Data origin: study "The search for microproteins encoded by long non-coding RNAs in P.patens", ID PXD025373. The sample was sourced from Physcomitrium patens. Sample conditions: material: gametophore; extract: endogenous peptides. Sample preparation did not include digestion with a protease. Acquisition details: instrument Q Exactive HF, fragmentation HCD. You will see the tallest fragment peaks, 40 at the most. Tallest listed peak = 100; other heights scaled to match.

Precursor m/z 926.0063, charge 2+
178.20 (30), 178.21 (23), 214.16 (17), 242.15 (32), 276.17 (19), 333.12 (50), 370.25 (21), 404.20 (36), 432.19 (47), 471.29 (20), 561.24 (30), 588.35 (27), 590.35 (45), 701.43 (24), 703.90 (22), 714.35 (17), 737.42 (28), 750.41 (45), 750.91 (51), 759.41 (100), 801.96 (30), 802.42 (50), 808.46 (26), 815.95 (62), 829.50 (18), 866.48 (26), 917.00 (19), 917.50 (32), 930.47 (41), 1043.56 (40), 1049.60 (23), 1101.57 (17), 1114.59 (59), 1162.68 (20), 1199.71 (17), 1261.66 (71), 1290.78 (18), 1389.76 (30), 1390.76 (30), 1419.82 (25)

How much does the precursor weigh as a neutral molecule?
The value is 1849.998 Da, the product of (m/z − 1.00728) and 2.

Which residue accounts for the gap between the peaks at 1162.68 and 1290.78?
Gap: 128.10 | Match: lysine (K) | Residue mass: 128.09

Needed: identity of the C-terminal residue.
The residue is threonine (T).

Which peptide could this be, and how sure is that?
MSNVEKIQLAFKQITT (prob. 0.99)

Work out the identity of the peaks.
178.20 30 none
178.21 23 none
214.16 17 int. IQ-CO
242.15 32 int. IQ
276.17 19 int. FK
333.12 50 b3
370.25 21 int. KIQ
404.20 36 a4
432.19 47 b4
471.29 20 int. KQIT
561.24 30 b5
588.35 27 none
590.35 45 y5
701.43 24 none
703.90 22 none
714.35 17 none
737.42 28 y6
750.41 45 b13-H2O^2
750.91 51 b13-H2O^2 M+1
759.41 100 b13^2
801.96 30 none
802.42 50 b7
808.46 26 y7
815.95 62 b14^2
829.50 18 none
866.48 26 b15^2
917.00 19 prec-H2O^2
917.50 32 prec-NH3^2
930.47 41 b8
1043.56 40 b9
1049.60 23 y9
1101.57 17 none
1114.59 59 b10
1162.68 20 y10
1199.71 17 none
1261.66 71 b11
1290.78 18 y11
1389.76 30 b12
1390.76 30 b12 M+1
1419.82 25 y12

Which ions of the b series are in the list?
b3, b4, b5, b7, b8, b9, b10, b11, b12, b13, b14 and b15.